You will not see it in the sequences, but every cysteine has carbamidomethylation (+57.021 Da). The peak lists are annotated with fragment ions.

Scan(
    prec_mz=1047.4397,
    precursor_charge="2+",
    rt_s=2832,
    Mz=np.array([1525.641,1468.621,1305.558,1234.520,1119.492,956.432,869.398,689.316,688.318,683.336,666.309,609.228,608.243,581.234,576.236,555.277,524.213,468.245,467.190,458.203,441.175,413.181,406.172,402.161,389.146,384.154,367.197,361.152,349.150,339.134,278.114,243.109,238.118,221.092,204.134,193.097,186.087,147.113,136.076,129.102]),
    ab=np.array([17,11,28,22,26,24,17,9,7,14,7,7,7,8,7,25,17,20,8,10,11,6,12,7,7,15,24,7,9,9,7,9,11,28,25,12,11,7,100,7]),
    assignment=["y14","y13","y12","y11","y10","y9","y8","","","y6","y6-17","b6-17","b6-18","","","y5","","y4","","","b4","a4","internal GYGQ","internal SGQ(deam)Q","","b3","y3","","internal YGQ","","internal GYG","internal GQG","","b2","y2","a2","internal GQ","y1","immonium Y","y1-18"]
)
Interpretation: YGYGQGYADYSGQ(deam)QSTYGK, probability 0.95
PTMs: deamidation on Q13
Formula: C93H124N22O34
Precursor error: -0.1 ppm
Intensity explained: 84%
Bonds covered: 16 of 18
Neutral mass: 2092.865 Da

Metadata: Material from Homo sapiens was analysed. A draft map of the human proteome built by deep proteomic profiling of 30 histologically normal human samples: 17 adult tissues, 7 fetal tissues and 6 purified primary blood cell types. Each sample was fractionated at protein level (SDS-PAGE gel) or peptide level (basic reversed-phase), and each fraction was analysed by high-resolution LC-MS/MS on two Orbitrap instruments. Recorded for this sample: clinical group: histologically normal; time: adult; material: retina; extract: basic reversed-phase peptide fractionation; method: basic reversed-phase fractionation, LTQ Orbitrap Elite; fraction: 24. The data were collected using HCD fragmentation.